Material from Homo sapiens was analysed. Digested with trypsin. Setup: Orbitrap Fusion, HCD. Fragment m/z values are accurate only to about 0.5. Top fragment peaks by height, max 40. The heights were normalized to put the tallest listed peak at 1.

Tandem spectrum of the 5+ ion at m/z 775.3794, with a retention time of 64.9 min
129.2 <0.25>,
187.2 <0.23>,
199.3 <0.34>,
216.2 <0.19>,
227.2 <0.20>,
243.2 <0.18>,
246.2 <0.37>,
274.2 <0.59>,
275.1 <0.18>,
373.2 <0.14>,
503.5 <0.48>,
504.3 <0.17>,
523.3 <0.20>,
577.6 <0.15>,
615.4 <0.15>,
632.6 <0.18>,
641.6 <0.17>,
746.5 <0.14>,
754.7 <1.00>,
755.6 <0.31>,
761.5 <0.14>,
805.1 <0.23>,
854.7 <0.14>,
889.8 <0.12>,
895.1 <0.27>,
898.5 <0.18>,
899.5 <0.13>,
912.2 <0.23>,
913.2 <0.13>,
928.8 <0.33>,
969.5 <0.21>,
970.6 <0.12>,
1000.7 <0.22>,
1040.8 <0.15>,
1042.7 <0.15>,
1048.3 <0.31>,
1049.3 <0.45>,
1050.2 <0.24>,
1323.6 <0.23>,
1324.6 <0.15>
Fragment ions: -
Candidate: no reliable match